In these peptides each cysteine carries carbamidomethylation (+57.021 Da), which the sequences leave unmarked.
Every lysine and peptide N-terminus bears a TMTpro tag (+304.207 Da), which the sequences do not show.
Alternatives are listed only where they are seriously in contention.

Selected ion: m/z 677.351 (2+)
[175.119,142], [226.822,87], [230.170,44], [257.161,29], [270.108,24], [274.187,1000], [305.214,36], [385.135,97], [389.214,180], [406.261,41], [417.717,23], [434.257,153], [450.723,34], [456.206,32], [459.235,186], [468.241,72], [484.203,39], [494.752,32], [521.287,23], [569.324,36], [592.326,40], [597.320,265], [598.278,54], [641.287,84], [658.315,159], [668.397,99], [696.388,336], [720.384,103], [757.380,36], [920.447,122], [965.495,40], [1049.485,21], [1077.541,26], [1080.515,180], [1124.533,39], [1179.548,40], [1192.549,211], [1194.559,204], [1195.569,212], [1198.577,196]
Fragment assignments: y1 at 175.12; y2 at 274.19; y3 at 389.21; y6 at 658.32; y7 at 757.38; y8 at 920.45; b1 at 434.26; b2 at 597.32; b3 at 696.39; b6 at 965.50; b7 at 1080.52; y2-NH3 at 257.16; y6-NH3 at 641.29; a1 at 406.26; a2 at 569.32; a3 at 668.40; int PGD at 270.11; int PGDD at 385.14; int PGDDV at 484.20; intact tag at 305.21
Best candidate: EYVPGDDVR - near certain
Modifications: only the fixed ones
Elemental formula: C53[13C]7H93N13[15N]2O20
Backbone bonds with an ion: 6 of 8
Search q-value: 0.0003
Protein: DUF58 domain-containing protein (Bd2796, Q6MJI1)
Protein positions: 46-54
Organism: Bdellovibrio bacteriovorus
Observed mass: 1352.687 Da
Order taken from the database: P4-D6

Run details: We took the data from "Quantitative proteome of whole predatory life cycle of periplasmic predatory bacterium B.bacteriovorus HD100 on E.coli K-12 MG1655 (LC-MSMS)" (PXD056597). Sampled organism(s): Bdellovibrio bacteriovorus HD100. Experimental condition: strain: HD100 and K-12 MG1655; material: cell pellet; genotype: wild type; medium: Ca/HEPES buffer. enzyme=trypsin. The spectra were recorded on Orbitrap Fusion Lumos.